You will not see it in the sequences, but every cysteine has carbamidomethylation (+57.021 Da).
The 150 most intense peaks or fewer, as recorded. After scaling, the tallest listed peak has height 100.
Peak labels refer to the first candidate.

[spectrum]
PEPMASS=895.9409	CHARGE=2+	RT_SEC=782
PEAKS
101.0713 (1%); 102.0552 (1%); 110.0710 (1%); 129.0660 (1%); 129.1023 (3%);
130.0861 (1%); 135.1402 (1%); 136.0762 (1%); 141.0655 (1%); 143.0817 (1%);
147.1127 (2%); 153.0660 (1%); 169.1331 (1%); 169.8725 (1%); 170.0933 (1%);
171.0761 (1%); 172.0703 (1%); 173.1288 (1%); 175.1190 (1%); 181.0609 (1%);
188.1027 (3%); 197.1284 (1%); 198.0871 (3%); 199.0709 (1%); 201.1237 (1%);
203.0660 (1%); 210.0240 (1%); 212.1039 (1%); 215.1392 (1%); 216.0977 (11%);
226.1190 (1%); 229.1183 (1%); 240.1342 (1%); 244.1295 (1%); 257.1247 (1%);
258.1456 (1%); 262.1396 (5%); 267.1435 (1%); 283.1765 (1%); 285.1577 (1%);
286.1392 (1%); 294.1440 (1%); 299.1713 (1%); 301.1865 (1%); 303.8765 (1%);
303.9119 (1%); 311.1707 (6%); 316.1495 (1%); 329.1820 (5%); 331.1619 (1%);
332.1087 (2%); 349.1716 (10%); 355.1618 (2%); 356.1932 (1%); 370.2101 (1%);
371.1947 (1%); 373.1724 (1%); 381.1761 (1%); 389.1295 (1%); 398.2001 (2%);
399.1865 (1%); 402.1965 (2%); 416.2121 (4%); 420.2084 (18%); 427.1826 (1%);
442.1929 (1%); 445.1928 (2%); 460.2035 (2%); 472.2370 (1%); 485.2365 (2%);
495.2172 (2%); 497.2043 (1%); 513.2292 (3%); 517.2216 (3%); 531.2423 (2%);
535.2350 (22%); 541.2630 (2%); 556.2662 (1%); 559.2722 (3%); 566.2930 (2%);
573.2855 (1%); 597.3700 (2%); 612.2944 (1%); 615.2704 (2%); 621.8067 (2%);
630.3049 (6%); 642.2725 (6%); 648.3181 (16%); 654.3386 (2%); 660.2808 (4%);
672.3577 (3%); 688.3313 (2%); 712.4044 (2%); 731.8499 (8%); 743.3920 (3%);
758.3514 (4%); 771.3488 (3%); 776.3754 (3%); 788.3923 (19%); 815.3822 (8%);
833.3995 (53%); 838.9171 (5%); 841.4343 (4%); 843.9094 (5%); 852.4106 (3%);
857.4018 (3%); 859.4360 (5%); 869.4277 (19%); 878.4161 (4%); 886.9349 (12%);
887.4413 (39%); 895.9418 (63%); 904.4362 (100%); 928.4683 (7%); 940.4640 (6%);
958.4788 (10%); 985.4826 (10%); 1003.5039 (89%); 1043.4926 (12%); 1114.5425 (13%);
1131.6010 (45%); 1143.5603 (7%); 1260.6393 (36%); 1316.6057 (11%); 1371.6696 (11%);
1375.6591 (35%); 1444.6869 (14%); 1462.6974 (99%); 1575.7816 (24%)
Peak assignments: 904.4362: y(9), 1462.6974: y(14), 1003.5039: y(10), 895.9418: precursor²⁺, 833.3995: y(8), 1131.6010: y(11), 887.4413: b(8), 1260.6393: y(12), 1375.6591: y(13), 1575.7816: y(15), 535.2350: y(5), 788.3923: y(15)²⁺, 869.4277: b(8)-H2O, 420.2084: y(4), 648.3181: y(6), 1444.6869: y(14)-H2O, 886.9349: precursor-H2O²⁺, 1371.6696: b(13), 216.0977: b(2), 985.4826: y(10)-H2O, 958.4788: b(9), 349.1716: y(3), 731.8499: y(14)²⁺, 815.3822: y(8)-H2O, 1143.5603: b(11), 642.2725: b(6)-H2O, 311.1707: b(3)-H2O, 630.3049: y(6)-H2O, 940.4640: b(9)-H2O, 262.1396: y(2), 329.1820: b(3), 838.9171: y(16)²⁺, 660.2808: b(6), 416.2121: b(4), 198.0871: b(2)-H2O, 188.1027: a(2), 513.2292: b(5)-H2O, 776.3754: y(7), 129.1023: y(1)-H2O, 771.3488: b(7)-NH3, 517.2216: y(5)-H2O, 398.2001: b(4)-H2O, 531.2423: b(5), 688.3313: y(13)²⁺, 147.1127: y(1), 445.1928: internal-LSDE, 402.1965: y(4)-H2O, 355.1618: internal-DEK-H2O, 460.2035: internal-SDEK, 332.1087: internal-SDE, 301.1865: a(3), 370.2101: internal-AGQI, 240.1342: internal-EK-H2O, 399.1865: b(4)-NH3, 257.1247: internal-AGQ, 130.0861: y(1)-NH3, 373.1724: internal-DEK, 472.2370: internal-DEKV, 215.1392: internal-TL, 316.1495: internal-LSD, 244.1295: y(2)-H2O, 258.1456: internal-EK, 331.1619: y(3)-H2O, 356.1932: internal-VAGQ, 389.1295: internal-DASD, 299.1713: internal-GQI, 201.1237: internal-LS, 229.1183: internal-ID, 199.0709: b(2)-NH3, 203.0660: internal-SD, 197.1284: internal-TL-H2O, 129.0660: internal-AG, 173.1288: internal-LS-CO, 101.0713: immonium Q, 102.0552: immonium E
Proposed peptides:
1. NTLSDEKVAGQIDASDK, 0.99
Mods: none
Calculated mass: 1789.8694 Da
Mass error: -1.2 ppm
Share of listed intensity explained: 89%
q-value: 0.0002
Measured neutral mass: 1789.867 Da
Order not fixed by the main ion series: none

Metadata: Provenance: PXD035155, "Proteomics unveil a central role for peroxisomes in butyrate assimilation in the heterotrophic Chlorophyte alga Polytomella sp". The sample under study is from Polytomella sp. SAG 198.80. Recorded for this sample: strain: SAG 198.80; material: cells; medium: HAP medium with acetate (1 gC/L); time: exponential growth phase. Enzymatic digestion was performed using trypsin. Measured on Q Exactive HF.